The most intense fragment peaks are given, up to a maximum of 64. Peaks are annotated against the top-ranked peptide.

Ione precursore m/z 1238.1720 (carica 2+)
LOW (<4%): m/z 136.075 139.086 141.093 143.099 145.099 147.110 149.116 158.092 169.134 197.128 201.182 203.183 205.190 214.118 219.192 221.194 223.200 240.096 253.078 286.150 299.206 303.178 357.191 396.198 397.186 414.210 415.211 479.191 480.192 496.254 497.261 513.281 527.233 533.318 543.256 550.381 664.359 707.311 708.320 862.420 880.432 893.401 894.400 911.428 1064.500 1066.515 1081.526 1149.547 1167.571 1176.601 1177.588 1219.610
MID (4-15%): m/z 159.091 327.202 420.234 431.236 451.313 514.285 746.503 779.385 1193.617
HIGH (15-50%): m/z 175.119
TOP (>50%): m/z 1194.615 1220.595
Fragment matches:
  451.313 y(1) +K[iTRAQ8plex]
  550.381 y(2) +V
  746.503 y(4) +PV
  420.234 b(1) +[iTRAQ8plex]-D
  533.318 b(2) +I
  664.359 b(3) +M
  779.385 b(4) +D
  880.432 b(5) +T
  1066.515 b(6) +W
  1167.571 b(7) +T
  862.420 b(5)-H2O
  1149.547 b(7)-H2O
  136.075 imm(Y)
  159.091 imm(W)
Leading candidate: [iTRAQ8plex]-DIMDTWTLQTGYPVVK[iTRAQ8plex] - firm
Modified residues: an iTRAQ 8-plex tag on the N-terminus and an iTRAQ 8-plex tag on K16
Error: -1.9 ppm
Cleavages seen: 10 of 15
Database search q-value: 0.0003
Source protein: Putative aminopeptidase N-like (C7M84_014560, A0A3R7M511)
Protein's organism: Penaeus vannamei
Neutral mass: 2474.329 Da

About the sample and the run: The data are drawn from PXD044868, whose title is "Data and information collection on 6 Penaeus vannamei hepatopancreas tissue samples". Material from Penaeus vannamei was analysed. For digestion, trypsin was used. Note that the instrument was Q Exactive HF.